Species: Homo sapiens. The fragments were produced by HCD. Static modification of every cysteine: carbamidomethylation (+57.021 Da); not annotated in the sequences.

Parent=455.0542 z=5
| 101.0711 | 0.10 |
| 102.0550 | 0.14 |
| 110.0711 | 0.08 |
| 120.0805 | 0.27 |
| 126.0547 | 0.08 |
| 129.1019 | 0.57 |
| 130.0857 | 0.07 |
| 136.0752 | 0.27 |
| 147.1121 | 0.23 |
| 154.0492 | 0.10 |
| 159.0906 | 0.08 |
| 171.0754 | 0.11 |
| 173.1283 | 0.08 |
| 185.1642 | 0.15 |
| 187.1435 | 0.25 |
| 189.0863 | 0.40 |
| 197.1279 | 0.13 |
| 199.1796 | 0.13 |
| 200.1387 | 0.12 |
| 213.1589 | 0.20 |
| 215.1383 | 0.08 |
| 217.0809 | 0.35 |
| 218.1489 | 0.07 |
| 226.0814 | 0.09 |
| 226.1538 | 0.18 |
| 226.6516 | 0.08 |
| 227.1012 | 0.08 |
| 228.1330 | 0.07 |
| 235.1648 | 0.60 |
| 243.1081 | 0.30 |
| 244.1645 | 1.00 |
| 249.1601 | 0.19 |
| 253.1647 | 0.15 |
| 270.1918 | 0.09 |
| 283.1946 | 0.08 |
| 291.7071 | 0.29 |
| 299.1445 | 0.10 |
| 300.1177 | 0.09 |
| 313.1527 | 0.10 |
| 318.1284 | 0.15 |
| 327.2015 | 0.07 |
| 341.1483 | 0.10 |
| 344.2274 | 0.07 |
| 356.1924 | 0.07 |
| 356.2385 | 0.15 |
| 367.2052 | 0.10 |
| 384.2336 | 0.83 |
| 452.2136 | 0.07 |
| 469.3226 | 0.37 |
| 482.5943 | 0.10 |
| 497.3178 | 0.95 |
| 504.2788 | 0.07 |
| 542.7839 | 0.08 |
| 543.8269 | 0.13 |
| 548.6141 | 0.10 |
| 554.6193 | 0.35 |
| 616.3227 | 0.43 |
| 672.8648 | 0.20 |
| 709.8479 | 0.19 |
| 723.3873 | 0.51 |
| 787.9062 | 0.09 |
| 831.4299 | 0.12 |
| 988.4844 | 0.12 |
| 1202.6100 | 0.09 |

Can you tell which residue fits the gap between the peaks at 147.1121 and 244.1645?
The spacing comes out at 97.0524. That corresponds to proline (P), residue mass 97.0528.

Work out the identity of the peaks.
- y1 +K, 147.1121
- y2 +P, 244.1645
- y9 2+, 542.7839
- y10 2+ +F, 616.3227
- y11 2+ +I, 672.8648
- y12 2+ +T, 723.3873
- y12 3+, 482.5943
- y13 2+ +E, 787.9062
- y14 2+ +S, 831.4299
- y14 3+, 554.6193
- b2 +IR, 270.1918
- b3 +N, 384.2336
- b4 +L, 497.3178
- b4 2+, 249.1601
- y1-H2O, 129.1019
- y1-NH3, 130.0857
- y2-H2O, 226.1538
- b2-NH3, 253.1647
- b3-NH3, 367.2052
- a3, 356.2385
- a4, 469.3226
- int. TI-CO, 187.1435
- int. SE-CO, 189.0863
- int. TI-H2O, 197.1279
- int. NL-CO, 200.1387
- int. TI, 215.1383
- int. SE, 217.0809
- int. PE, 227.1012
- int. NL, 228.1330
- int. SET-H2O, 300.1177
- int. SET, 318.1284
- immonium Q, 101.0711
- immonium E, 102.0550
- immonium F, 120.0805

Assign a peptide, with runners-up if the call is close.
IRNLLSETIFKRDQSPEPK (99%)

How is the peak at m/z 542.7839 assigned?
The m/z 542.7839 peak is y9 2+, meaning the last 9 residues (KRDQSPEPK), charge 2+.